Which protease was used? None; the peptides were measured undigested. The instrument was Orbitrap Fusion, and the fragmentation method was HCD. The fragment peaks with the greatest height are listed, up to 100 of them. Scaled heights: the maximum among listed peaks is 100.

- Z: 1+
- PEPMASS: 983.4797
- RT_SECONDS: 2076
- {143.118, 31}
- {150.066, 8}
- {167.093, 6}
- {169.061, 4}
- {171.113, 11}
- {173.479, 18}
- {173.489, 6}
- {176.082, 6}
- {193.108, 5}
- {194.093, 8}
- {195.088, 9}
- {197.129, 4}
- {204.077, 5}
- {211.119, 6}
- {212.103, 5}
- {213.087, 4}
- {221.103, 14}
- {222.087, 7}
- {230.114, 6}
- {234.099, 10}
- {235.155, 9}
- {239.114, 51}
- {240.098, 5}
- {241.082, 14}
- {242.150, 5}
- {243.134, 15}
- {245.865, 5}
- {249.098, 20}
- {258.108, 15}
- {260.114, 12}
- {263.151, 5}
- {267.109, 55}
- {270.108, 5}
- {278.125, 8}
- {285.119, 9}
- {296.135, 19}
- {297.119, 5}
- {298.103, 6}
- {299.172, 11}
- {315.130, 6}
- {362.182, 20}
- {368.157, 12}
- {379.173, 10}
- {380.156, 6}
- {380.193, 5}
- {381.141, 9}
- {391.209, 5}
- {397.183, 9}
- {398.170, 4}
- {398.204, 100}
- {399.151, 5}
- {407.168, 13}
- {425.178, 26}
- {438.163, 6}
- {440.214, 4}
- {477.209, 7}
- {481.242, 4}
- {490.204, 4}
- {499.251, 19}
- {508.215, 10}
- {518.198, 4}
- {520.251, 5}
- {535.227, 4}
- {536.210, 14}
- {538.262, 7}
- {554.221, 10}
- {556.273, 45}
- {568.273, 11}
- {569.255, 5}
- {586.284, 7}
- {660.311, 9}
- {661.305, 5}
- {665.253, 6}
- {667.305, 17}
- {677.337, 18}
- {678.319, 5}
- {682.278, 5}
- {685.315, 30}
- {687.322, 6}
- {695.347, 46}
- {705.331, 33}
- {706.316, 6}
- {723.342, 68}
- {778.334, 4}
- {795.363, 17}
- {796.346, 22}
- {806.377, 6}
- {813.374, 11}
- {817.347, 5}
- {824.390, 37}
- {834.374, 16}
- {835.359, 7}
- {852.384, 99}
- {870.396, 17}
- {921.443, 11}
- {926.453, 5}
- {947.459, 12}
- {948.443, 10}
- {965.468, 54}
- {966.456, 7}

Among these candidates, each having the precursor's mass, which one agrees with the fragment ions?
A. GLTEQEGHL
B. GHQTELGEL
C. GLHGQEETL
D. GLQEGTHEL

Choose D, GLQEGTHEL.

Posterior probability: 99%
Peak labels:
a2: 143.118
b2: 171.113
TH-CO internal: 211.119
TH-H2O internal: 221.103
QE-CO internal: 230.114
TH internal: 239.114
QE-H2O internal: 240.098
LQ internal: 242.150
y2-H2O: 243.134
HE-H2O internal: 249.098
QE internal: 258.108
HE internal: 267.109
GTH-H2O internal: 278.125
GTH internal: 296.135
QEG-H2O internal: 297.119
b3: 299.172
QEG internal: 315.130
THE internal: 368.157
y3-H2O: 380.193
y3: 398.204
EGTH internal: 425.178
y4-H2O: 481.242
y4: 499.251
y5-H2O: 538.262
y5: 556.273
b6-H2O: 568.273
b6-NH3: 569.255
b6: 586.284
y6-H2O: 667.305
y6: 685.315
a7: 695.347
b7-H2O: 705.331
b7-NH3: 706.316
b7: 723.342
y7-H2O: 795.363
y7-NH3: 796.346
y7: 813.374
a8: 824.390
b8-H2O: 834.374
b8-NH3: 835.359
b8: 852.384
y8: 926.453
prec-H2O: 965.468
prec-NH3: 966.456